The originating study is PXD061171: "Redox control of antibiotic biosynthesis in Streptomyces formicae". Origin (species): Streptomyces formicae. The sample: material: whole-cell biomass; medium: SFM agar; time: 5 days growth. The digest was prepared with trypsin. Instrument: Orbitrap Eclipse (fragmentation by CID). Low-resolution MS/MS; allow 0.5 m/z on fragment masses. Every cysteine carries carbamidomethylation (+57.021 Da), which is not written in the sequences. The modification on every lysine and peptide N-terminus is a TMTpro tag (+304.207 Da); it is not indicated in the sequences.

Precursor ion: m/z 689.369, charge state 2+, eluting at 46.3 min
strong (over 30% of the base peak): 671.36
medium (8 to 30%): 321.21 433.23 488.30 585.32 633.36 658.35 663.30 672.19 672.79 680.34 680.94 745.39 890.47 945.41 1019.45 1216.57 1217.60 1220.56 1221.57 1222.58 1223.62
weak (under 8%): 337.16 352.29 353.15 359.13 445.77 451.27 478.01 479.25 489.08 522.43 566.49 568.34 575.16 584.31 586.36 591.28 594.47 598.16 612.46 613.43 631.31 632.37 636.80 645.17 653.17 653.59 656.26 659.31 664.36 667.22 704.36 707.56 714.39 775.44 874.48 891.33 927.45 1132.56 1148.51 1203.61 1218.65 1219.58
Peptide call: QAEAADELAR (99%)
PTMs: only the fixed ones
Elemental formula: C51[13C]7H97N15[15N]2O21
Explained intensity: 30%
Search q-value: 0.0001
Species: Streptomyces formicae
Order not shown by the fragments: none
What each peak is: y3 at 359.13, y4 at 488.30, y7 at 745.39, y8 at 874.48, y9 at 945.41, b1 at 433.23, b3 at 633.36, b4 at 704.36, b5 at 775.44, b6 at 890.47, b7 at 1019.45, b8 at 1132.56, b9 at 1203.61, y5-H2O at 585.32, y6-H2O at 656.26, y9-H2O at 927.45, parent-H2O^2 at 680.34, b6 13C at 891.33